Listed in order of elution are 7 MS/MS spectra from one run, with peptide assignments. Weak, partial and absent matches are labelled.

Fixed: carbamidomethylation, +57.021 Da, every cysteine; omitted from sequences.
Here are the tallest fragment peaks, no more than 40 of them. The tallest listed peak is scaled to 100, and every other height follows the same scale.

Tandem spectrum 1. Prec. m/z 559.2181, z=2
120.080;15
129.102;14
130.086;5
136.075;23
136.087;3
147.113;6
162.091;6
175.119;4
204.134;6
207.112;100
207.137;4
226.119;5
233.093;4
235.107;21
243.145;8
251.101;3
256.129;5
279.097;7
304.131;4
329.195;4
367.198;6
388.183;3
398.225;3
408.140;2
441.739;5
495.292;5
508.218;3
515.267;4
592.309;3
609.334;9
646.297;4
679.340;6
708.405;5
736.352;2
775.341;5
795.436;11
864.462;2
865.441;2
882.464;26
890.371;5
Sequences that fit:
1. YDEMADAM[+15.9949]R (80%)
2. YDEM[+15.9949]ADAMR (10%)
The fragments leave the site open.
Peak annotations (first sequence):
- y1+, 175.119
- y4+, 508.218
- b2+, 279.097
- b3+, 408.140
- y3-CH4SO+, 329.195
- y6-CH4SO+, 646.297
- y7-CH4SO+, 775.341
- y8-CH4SO+, 890.371
- a2+, 251.101
- immonium Y, 136.075

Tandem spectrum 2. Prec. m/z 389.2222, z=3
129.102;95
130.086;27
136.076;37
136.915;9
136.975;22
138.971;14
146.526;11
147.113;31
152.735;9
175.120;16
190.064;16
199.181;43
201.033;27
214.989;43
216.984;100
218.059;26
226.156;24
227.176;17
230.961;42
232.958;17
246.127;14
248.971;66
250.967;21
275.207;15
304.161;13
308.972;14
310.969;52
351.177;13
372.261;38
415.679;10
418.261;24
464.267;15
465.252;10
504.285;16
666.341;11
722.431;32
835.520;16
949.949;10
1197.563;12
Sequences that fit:
1. GCILNVHPKK (99%)
Peak annotations:
- y1+, 147.113
- y2+, 275.207
- y3+, 372.261
- y6+, 722.431
- y7+, 835.520
- y7++, 418.261
- b2+, 218.059
- y1-H2O+, 129.102
- y1-NH3+, 130.086
- a2+, 190.064
- internal NVH, 351.177

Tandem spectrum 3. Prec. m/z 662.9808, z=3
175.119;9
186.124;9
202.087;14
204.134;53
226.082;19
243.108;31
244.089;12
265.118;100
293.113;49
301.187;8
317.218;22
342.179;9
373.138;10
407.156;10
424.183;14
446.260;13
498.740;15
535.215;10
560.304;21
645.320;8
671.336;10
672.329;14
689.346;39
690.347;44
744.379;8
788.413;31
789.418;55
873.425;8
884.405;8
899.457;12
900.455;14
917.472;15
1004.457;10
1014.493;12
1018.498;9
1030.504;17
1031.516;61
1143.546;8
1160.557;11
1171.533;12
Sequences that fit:
1. DKENNPSVVMENNNNIR (90%)
Peak annotations:
- y1+, 175.119
- y6+, 744.379
- y7+, 873.425
- y8+, 1004.457
- y11++, 645.320
- b8+, 884.405

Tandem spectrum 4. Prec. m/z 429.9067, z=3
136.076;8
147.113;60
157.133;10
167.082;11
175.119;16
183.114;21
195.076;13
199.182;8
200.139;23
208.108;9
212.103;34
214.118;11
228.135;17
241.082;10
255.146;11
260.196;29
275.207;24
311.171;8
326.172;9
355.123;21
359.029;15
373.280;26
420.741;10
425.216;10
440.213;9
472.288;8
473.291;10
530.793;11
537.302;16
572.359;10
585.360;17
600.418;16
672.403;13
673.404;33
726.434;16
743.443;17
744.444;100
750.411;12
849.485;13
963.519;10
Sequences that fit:
1. INPNVNVFDKK (99%)
Peak annotations:
- y1+, 147.113
- y2+, 275.207
- y4+, 537.302
- y6+, 750.411
- y7+, 849.485
- y8+, 963.519
- y9++, 530.793
- b2+, 228.135
- a2+, 200.139
- internal PNV, 311.171
- internal NPNV, 425.216

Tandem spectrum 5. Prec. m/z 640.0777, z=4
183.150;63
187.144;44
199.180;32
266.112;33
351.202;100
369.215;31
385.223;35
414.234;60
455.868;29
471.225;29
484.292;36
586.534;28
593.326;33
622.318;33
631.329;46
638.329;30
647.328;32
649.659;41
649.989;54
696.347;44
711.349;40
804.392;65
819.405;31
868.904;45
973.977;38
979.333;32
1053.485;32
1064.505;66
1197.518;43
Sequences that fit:
1. EGPIITPLEGEQAGTAHKEDVTHK (90%)
Peak annotations:
- y3+, 385.223
- y4+, 484.292
- y12++, 647.328
- y13++, 711.349
- y15++, 804.392
- y16++, 868.904
- y18++, 973.977
- y18+++, 649.659
- y12-H2O++, 638.329
- b3-H2O+, 266.112
- b6-H2O+, 593.326
- y18+++ isotope, 649.989

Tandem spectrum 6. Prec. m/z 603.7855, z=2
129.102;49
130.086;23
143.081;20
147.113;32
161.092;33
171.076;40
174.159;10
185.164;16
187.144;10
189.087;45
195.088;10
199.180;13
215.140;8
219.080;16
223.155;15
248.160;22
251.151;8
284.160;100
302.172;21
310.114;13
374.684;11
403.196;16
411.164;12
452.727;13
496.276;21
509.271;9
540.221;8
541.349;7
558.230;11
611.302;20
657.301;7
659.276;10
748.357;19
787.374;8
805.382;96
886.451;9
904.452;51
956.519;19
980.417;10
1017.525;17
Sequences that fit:
1. DMSQELELNK (60%)
Peak annotations:
- y1+, 147.113
- y1-H2O+, 129.102
- y1-NH3+, 130.086
- a2+, 219.080
Likely co-fragmented peptide: STLVGHDTFTK (2+, m/z 603.31): b2+ 189.087, y2+ 248.160, b3+ 302.172, y4+ 496.276, y5+ 611.302, y7+ 805.382, y8+ 904.452

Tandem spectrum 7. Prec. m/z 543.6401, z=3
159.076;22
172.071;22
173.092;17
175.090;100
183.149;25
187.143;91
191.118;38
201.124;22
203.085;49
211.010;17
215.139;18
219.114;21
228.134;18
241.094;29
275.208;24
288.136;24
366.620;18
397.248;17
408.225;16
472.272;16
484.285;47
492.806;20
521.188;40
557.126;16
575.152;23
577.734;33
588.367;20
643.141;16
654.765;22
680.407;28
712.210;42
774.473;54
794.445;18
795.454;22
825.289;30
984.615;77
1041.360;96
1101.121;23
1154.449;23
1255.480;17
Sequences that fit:
1. AMLNGSAPISVDVVKK (90%)
Peak annotations:
- y2+, 275.208
- y5+, 588.367
- y7+, 774.473
- y9+, 984.615
- y9++, 492.806
- b2+, 203.085
- a2+, 175.090
- internal PISV, 397.248

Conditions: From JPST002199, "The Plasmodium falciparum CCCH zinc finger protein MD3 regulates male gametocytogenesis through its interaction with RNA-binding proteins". BioID proximity labelling in gametocytes, streptavidin enrichment of biotinylated proteins, then LC-MS/MS proteomics. Sample details: organism: Plasmodium falciparum. The digesting enzyme was trypsin. Method used for fragmentation: HCD.